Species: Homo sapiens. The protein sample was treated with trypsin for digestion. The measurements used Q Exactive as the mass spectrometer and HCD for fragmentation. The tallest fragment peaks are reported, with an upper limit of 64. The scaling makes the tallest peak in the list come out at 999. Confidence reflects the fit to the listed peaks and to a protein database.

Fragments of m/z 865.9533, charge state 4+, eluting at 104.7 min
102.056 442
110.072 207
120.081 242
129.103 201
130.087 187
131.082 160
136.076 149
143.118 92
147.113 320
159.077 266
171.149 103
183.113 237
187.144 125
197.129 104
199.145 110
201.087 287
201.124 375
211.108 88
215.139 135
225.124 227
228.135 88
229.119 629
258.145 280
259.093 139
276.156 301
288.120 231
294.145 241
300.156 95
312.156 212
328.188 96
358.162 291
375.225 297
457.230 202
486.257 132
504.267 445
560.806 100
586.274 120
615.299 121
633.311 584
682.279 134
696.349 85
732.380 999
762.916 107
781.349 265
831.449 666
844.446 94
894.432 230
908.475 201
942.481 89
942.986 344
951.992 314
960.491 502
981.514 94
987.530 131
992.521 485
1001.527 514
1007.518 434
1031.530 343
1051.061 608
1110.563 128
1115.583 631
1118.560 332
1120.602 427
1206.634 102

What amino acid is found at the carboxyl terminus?
K, lysine.

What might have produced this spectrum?
GGLSDDHVLILPIGHYQSVVELSAEVVEEVEK (prob. 0.99)

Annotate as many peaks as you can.
147.113	y1
276.156	y2
375.225	y3
504.267	y4
633.311	y5
732.380	y6
831.449	y7
960.491	y8
1031.530	y9
1118.560	y10
228.135	b3
682.279	b7
781.349	b8
894.432	b9
1007.518	b10
1120.602	b11
560.806	b11²⁺
762.916	b15²⁺
844.446	b16²⁺
908.475	b17²⁺
951.992	b18²⁺
1001.527	b19²⁺
1051.061	b20²⁺
1115.583	b21²⁺
129.103	y1-H2O
130.087	y1-NH3
258.145	y2-H2O
486.257	y4-H2O
615.299	y5-H2O
942.481	y8-H2O
942.986	b18-H2O²⁺
992.521	b19-H2O²⁺
1206.634	b23-H2O²⁺
131.082	int SA-CO
159.077	int SA
171.149	int VV-CO
183.113	int LS-H2O
199.145	int VV
201.087	int AE
201.124	int LS
211.108	int VE-H2O
229.119	int VE
259.093	int EE
288.120	int SAE
300.156	int AEV
328.188	int VVE
358.162	int VEE
457.230	int EVVE
696.349	int PIGHYQ
102.056	imm. E
110.072	imm. H
136.076	imm. Y

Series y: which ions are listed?
y1, y2, y3, y4, y5, y6, y7, y8, y9 and y10.